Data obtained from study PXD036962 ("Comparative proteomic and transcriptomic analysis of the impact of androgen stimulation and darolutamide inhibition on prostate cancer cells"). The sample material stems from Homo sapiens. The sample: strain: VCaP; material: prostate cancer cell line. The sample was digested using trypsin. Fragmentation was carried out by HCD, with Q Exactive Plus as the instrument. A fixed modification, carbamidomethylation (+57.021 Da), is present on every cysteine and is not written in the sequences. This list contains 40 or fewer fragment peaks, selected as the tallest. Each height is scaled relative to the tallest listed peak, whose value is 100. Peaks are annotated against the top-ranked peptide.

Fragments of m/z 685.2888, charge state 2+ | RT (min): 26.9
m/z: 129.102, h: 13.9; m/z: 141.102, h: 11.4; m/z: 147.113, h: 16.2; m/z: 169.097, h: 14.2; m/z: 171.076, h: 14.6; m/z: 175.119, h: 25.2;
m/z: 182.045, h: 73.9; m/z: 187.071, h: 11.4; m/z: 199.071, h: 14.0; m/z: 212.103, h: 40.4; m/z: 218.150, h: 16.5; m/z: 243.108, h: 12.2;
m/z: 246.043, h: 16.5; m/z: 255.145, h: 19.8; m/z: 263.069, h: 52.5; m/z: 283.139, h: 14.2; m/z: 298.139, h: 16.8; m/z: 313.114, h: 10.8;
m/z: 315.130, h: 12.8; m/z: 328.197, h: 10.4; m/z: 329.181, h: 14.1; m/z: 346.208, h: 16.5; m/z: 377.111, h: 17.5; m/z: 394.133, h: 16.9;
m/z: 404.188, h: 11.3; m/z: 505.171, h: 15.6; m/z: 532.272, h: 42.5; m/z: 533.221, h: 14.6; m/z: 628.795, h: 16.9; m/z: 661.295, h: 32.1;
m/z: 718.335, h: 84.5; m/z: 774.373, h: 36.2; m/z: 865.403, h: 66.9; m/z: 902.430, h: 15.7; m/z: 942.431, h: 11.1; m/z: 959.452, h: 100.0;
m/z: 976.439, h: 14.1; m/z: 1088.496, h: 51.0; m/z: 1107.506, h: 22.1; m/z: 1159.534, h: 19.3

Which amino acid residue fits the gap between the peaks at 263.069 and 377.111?
The gap amounts to 114.042; the matching residue is asparagine (N) at residue mass 114.043.

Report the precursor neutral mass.
The m/z less the proton mass (1.00728), all multiplied by 2, is 1368.563 Da.

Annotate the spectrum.
147.11 -> y1 +K | 218.15 -> y2 +A | 346.21 -> y3 +Q | 532.27 -> y5 +GE | 718.34 -> y7 +GE | 865.40 -> y8 +F | 1107.51 -> y10 +NQ | 263.07 -> b2 +DM(+15.99) | 377.11 -> b3 +N | 505.17 -> b4 +Q | 129.10 -> y1-H2O | 328.20 -> y3-H2O | 329.18 -> y3-NH3 | 976.44 -> y9-NH3 | 199.07 -> b2-CH4SO | 313.11 -> b3-CH4SO | 315.13 -> GEQ internal

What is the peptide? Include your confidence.
DM(+15.99)NQFGEGEQAK
Reliability: confident
Runners-up: none
Further peaks fit a co-eluting peptide: GGPAEGQLQENDR, charge 2, m/z 685.82; its peaks: 175.12 -> y1 | 212.10 -> b3 | 283.14 -> b4 | 404.19 -> y3 | 774.37 -> y6 | 902.43 -> y7 | 959.45 -> y8 | 1088.50 -> y9 | 1159.53 -> y10